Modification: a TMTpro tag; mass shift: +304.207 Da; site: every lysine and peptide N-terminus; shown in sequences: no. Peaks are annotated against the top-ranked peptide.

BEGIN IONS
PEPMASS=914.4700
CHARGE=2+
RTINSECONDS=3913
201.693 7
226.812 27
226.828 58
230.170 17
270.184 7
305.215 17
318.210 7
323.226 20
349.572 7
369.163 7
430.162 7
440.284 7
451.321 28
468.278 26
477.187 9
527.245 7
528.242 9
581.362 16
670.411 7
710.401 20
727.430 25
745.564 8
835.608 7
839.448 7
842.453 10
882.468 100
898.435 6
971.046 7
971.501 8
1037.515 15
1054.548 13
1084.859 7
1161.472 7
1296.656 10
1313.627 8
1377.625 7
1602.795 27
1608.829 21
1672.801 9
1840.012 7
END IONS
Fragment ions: 451.321 = y1 | 727.430 = y3 | 842.453 = y4 | 971.501 = y5 | 468.278 = b1 | 581.362 = b2 | 710.401 = b3 | 1377.625 = b8 | 1037.515 = b6-CH4SO | 1313.627 = b8-CH4SO | 440.284 = a1 | 882.468 = p-CH4SO++ | 305.215 = intact tag
Interpretation: YLEM(+15.99)EDFEK
Conf.: 99%
PTMs: oxidation on M4 | Intensity explained: 46% | Bond coverage: 7 of 8 | Protein's organism: Bdellovibrio bacteriovorus | Measured neutral mass: 1826.925 Da

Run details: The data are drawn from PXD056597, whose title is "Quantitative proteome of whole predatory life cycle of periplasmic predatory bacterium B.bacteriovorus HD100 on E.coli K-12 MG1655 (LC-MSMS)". The sample material stems from Bdellovibrio bacteriovorus HD100. Recorded for this sample: strain: HD100 and K-12 MG1655; material: cell pellet; genotype: wild type; medium: Ca/HEPES buffer. The proteins were cleaved with trypsin. The mass spectrometer used for acquisition was Orbitrap Fusion Lumos.